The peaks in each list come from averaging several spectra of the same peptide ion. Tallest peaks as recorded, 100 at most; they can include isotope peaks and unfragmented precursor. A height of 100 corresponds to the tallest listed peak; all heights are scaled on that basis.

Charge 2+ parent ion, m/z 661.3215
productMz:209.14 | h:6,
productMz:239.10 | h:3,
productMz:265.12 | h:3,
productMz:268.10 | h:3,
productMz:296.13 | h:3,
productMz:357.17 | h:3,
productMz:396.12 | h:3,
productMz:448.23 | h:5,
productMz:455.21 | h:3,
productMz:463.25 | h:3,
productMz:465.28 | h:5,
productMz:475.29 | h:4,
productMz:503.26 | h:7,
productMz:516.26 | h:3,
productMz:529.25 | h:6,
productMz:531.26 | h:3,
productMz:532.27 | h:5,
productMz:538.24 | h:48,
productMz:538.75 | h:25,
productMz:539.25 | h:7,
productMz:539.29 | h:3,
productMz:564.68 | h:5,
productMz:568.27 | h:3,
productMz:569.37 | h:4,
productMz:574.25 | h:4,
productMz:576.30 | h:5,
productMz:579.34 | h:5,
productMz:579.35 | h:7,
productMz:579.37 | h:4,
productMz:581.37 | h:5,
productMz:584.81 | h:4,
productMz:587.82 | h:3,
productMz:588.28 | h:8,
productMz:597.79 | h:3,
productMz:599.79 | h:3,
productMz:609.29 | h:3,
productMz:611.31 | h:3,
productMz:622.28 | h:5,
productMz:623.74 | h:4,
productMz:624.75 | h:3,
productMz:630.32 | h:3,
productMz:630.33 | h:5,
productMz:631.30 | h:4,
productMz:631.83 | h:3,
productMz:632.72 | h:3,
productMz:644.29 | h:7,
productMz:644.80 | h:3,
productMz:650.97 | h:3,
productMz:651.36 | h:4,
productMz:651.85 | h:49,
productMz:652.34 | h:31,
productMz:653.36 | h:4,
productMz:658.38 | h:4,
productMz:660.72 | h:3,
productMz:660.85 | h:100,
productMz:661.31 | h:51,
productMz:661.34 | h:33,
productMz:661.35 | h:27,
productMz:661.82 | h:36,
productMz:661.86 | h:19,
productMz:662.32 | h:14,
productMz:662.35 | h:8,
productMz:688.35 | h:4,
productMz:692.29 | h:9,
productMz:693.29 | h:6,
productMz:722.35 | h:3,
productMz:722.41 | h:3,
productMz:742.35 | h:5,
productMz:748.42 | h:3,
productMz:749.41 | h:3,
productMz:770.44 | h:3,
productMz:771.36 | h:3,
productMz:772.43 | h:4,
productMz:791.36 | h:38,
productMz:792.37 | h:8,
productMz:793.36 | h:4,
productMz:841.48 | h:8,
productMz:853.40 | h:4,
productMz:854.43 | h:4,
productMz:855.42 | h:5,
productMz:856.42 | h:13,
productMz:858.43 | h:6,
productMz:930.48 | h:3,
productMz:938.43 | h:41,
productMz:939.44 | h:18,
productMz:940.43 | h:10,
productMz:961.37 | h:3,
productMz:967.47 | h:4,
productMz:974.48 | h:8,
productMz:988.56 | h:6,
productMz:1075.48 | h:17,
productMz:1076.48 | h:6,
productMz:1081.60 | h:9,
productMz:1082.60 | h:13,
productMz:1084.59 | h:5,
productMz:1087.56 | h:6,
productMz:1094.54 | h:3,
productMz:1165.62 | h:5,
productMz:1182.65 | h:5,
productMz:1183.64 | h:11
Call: FVHFVEDLC[Carbamidomethyl]R
Estimated confidence: high
Mods: carbamidomethylation on C9 | Molecular formula: C60H88N16O16S | Theoretical neutral mass: 1320.6285 Da | Matched intensity: 38% | Bonds covered: 6 of 9
Fragment ions:
661.31,precursor²⁺
538.24,y8²⁺
938.43,y7
791.36,y6
661.82,precursor²⁺ M+1
538.75,y8²⁺ M+1
939.44,y7 M+1
1075.48,y8
662.32,precursor²⁺ M+2
940.43,y7 M+2
692.29,y5
792.37,y6 M+1
539.25,y8²⁺ M+2
693.29,y5 M+1
1076.48,y8 M+1
529.25,y8-H2O²⁺
448.23,y3
630.33,b5
793.36,y6 M+2
574.25,b9²⁺
531.26,b4

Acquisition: The sample under study is from Zea mays. Fragmentation technique: CID.